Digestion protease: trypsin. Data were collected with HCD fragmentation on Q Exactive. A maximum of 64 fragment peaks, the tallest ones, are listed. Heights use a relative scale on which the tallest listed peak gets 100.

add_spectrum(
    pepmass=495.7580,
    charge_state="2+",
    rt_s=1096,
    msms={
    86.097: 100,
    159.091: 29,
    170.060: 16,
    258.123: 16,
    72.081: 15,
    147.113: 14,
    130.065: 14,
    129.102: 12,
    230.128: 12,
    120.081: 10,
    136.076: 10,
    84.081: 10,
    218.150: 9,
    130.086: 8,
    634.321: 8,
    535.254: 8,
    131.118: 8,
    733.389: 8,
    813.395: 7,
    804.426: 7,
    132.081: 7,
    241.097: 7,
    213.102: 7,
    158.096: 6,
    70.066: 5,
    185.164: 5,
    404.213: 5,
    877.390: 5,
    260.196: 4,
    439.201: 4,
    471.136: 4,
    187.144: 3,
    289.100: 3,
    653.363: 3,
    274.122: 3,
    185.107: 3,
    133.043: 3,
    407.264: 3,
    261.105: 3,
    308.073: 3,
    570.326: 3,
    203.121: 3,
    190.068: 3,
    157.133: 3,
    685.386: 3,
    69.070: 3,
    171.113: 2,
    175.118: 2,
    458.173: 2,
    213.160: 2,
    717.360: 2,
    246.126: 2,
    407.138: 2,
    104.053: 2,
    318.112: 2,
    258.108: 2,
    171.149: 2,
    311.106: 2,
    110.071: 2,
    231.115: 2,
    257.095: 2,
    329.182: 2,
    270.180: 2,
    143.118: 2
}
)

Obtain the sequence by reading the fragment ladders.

Taking the precursor at m/z 495.7580 with its charge of 2+, we get a neutral mass of 989.501 Da.

y ladder, starting at 19.018 for water plus a proton, read from the C-terminus:
y1 147.113: +128.095 = K
y2 218.150: +71.037 = A
y(n) 404.213: +186.063 = a mass that would fit W, or A + D, or E + G
y(n) 535.254: +131.041 = M
y(n) 634.321: +99.067 = V
y(n) 733.389: +99.068 = V
y(n) 804.426: +71.037 = A
Remaining mass between the last y ion and MH+: 186.08 = W

Combined: WAVVM<gap 186.063>AK. These steps give only the mass of each gap.

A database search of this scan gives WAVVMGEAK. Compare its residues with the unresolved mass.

GE weighs 186.064, for the gap of 186.063.
Its calculated mass is 989.500 Da, and the precursor gives 989.501.

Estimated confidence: high
Labelled peaks: 147.113 (y(1)), 218.150 (y(2)), 404.213 (y(4)), 535.254 (y(5)), 634.321 (y(6)), 733.389 (y(7)), 804.426 (y(8)), 258.123 (b(2)), 129.102 (y(1)-H2O), 130.086 (y(1)-NH3), 329.182 (y(3)-H2O), 230.128 (a(2)), 258.108 (int GEA), 270.180 (int AVV), 318.112 (int MGE), 72.081 (imm V), 84.081 (imm K-NH3), 104.053 (imm M), 159.091 (imm W)